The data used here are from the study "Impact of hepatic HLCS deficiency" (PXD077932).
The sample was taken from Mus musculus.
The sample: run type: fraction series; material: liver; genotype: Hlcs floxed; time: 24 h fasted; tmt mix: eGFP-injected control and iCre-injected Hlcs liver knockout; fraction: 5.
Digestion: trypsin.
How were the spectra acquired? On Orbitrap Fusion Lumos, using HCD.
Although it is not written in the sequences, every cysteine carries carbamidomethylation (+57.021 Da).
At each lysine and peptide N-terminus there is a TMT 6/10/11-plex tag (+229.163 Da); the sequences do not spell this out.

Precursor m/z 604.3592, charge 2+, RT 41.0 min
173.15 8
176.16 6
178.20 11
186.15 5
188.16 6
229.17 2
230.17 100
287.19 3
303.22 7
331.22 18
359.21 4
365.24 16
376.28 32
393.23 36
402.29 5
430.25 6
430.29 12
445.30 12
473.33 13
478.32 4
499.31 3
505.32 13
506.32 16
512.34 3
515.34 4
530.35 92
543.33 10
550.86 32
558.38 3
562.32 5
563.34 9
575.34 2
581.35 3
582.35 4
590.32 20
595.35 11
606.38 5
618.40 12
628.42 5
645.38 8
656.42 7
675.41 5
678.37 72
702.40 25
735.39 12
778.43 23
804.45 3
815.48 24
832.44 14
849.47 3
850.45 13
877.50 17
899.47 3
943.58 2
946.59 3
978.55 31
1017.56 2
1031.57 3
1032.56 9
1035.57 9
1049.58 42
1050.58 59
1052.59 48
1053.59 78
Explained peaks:
y1 +K	376.28
y2 +P	473.33
y3 +G	530.35
y4 +D	645.38
y5 +G	702.40
y6 +L	815.48
b1 +Y	393.23
b2 +L	506.32
b3 +G	563.34
b4 +D	678.37
b5 +G	735.39
b6 +P	832.44
y3-H2O	512.34
a1	365.24
a2	478.32
a6	804.45
parent-H2O²⁺	595.35
intact tag	230.17
Sequence: YLGDGPK
Confidence in the match: 0.99
Alternatives: none in contention
Cleavages seen: 6 of 6; Taxon: Mus musculus